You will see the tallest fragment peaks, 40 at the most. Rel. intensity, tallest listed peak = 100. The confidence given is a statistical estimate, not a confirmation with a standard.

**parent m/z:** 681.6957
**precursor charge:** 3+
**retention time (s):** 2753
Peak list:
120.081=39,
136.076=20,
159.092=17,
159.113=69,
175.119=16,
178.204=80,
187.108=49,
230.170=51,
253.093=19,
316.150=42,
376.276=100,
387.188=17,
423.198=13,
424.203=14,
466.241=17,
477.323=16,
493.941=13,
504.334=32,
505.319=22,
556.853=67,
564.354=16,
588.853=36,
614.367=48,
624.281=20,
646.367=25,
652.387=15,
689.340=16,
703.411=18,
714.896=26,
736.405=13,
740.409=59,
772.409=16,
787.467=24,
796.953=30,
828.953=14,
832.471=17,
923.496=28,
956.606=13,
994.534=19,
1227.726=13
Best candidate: SVEALDHDGVVEM(+15.99)IRK(+229.16)
Assignment confidence: 0.99
Other contenders: nothing close
Mods: oxidation on M13 and a TMT 6/10/11-plex tag on K16; Chemical formula: C84[13C]4H148N23[15N]O29S; Calculated mass: 2042.0669 Da; Precursor error: -0.8 ppm; Explained intensity: 57%; Cleavages seen: 8 of 15; Protein match: Na(+)/H(+) exchange regulatory cofactor NHE-RF3 (Pdzk1, Q9JIL4); Protein positions: 295-310; Organism: Mus musculus; Measured neutral mass: 2042.065 Da
Marked peaks: y1 at 376.276 | a2 at 159.113 | y8-CH4SO^2 at 556.853 | y11-CH4SO^2 at 740.409 | whole tag at 230.170 | b2 at 187.108 | y9-CH4SO^2 at 614.367 | b3 at 316.150 | y8^2 at 588.853 | y12-CH4SO^2 at 796.953 | y10^2 at 714.896 | y9^2 at 646.367 | b4 at 387.188 | y11^2 at 772.409 | y12^2 at 828.953 | y6-CH4SO at 956.606 | y9-CH4SO at 1227.726

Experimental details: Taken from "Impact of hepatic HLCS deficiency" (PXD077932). Species of origin: Mus musculus. Sample conditions: run type: fraction series; material: liver; genotype: Hlcs floxed; time: 24 h fasted; tmt mix: eGFP-injected control and iCre-injected Hlcs liver knockout; fraction: 23. Enzymatic digestion was performed using trypsin. The spectra come from Orbitrap Fusion Lumos, and fragmentation was by HCD.